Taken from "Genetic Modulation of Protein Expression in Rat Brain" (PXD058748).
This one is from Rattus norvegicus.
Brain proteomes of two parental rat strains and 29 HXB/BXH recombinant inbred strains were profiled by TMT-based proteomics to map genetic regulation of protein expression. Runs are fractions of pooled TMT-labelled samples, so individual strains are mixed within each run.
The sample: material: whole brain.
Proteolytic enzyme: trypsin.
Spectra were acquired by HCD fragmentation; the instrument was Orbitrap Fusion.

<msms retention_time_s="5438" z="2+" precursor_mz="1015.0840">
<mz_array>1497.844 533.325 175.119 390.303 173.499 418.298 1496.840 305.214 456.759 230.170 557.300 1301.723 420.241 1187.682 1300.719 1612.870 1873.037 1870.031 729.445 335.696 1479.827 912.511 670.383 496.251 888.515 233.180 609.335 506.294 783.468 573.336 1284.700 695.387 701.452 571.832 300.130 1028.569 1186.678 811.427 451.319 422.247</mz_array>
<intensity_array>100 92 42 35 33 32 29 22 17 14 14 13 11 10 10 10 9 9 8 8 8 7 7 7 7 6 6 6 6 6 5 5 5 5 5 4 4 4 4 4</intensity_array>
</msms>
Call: [TMTpro]-IDPVNGQITTIAVLDR 99%
Chemical formula: C83[13C]7H154N22[15N]2O28
Monoisotopic mass: 2028.1540 Da
Mass error: -0.3 ppm
Backbone bonds with an ion: 8 of 15
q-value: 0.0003
Species: Rattus norvegicus
Precursor neutral mass: 2028.153 Da
Stretches of unproven order: P3-V4, G6-Q7, T9-I11, A12-D15
Peak annotations: 175.119 is y1, 573.336 is y5, 888.515 is y8, 1186.678 is y11, 1300.719 is y12, 1496.840 is y14, 418.298 is b1, 533.325 is b2, 729.445 is b4, 1028.569 is b7, 1479.827 is y14-NH3, 390.303 is a1, 701.452 is a4, 300.130 is int. NGQ, 496.251 is int. PVNGQ, 609.335 is int. PVNGQI, 305.214 is whole tag, 1301.723 is y12 isotope
Looks chimeric with: [TMTpro]-DHIIEVVGSSMPLIGDHQDEDK[TMTpro] [z=3] - 451.319 is y1, 557.300 is b2, 670.383 is b3, 695.387 is y3, 783.468 is b4, 912.511 is b5